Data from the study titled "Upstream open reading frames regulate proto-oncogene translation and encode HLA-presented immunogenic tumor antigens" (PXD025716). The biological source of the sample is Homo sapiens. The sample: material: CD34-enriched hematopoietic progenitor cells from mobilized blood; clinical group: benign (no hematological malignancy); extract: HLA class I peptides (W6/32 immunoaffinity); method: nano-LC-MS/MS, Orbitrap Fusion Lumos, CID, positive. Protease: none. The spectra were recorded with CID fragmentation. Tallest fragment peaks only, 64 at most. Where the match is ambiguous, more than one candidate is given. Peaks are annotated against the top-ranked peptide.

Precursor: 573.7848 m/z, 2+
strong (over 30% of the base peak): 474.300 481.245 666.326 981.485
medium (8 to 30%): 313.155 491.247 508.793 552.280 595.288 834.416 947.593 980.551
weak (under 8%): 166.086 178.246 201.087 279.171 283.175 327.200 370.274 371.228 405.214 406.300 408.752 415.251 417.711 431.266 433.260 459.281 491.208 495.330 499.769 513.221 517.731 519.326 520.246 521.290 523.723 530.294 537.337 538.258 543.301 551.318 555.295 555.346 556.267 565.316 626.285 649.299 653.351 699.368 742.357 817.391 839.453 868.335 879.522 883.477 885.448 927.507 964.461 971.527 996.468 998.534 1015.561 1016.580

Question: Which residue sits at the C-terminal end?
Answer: Phenylalanine, written F.

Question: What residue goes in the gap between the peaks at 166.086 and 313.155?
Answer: That is a gap of 147.069, so it matches phenylalanine (F) (residue mass 147.068).

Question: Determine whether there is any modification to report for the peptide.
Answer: Negative.

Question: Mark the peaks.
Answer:
- y1 +F, 166.09
- y2 +F, 313.16
- y4 +PA, 481.25
- y5 +N, 595.29
- y6 +F, 742.36
- b3 +LYQ, 405.21
- b4 +F, 552.28
- b5 +N, 666.33
- b7 +PA, 834.42
- b8 +F, 981.49
- b5-NH3, 649.30
- b7-NH3, 817.39
- b8-NH3, 964.46

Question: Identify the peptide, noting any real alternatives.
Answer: LYQFNPAFF (very high)
Another precursor seems to contribute: AEPLEIILHL (2+, m/z 574.34): b2 201.09, y4 495.33, b6 653.35, b8 879.52, y8 947.59, b9 1016.58